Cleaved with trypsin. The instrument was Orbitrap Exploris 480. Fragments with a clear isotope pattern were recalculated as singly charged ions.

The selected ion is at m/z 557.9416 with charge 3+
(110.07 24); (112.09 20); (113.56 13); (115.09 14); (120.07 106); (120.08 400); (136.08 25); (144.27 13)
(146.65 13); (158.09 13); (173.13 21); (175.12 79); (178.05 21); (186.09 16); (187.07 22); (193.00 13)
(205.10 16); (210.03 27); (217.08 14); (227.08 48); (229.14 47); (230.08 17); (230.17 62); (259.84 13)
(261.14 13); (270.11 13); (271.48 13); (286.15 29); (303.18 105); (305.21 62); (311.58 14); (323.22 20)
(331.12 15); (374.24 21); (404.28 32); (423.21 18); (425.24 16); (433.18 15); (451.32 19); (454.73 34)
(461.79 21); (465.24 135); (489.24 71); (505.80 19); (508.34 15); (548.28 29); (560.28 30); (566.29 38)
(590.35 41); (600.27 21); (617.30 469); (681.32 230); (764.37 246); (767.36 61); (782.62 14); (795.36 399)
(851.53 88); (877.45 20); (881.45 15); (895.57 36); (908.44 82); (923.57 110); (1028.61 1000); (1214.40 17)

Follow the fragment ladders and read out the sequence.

The precursor's neutral mass is 1670.803 Da, given m/z 557.9416 and charge 3+.

Stepping through the y ions from the C-terminus, beginning from water plus a proton (19.018):
y1 175.12: +156.10 = R
y2 303.18: +128.06 = Q
y(n) 489.24: +186.06 = a gap (could be W, or A + D, or E + G, in either order)
y(n) 560.28: +71.04 = A
y(n) 617.30: +57.02 = G
y(n) 764.37: +147.07 = F
y(n) 877.45: +113.08 = L/I
Beyond the last y ion, up to the whole peptide (MH+): 794.36 = a gap that this step does not resolve

With a proton (1.007) as the starting point, the b ladder from the N-terminus reads:
b1 465.24: +464.23 = C(+57.02) with the terminal +304.21
b2 566.29: +101.05 = T
b3 681.32: +115.03 = D
b4 795.36: +114.04 = N
b5 908.44: +113.08 = L/I

Result: (+304.21)-C(+57.02)TDNLFGA<gap 186.06>QR, incomplete where a mass is shown. Read L as L or I.

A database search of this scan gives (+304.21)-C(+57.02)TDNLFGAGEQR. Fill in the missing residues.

186.06: GE, 186.064 by calculation
Calculated mass 1670.801 Da; observed 1670.803 Da.

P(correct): 0.99
Interpreted peaks: immonium R-NH3 (112.09); immonium F (120.08); y1-NH3 (158.09); y1 (175.12); internal GAG (186.09); internal GE (187.07); internal FG (205.10); internal TD (217.08); internal DN (230.08); y2-NH3 (286.15); y2 (303.18); cleaved tag (305.21); internal TDN (331.12); b1 (465.24); y4 (489.24); b2-H2O (548.28); y5 (560.28); b2 (566.29); y6-NH3 (600.27); y6 (617.30); b3 (681.32); y7 (764.37); a4 (767.36); b4 (795.36); y8 (877.45); b5 (908.44)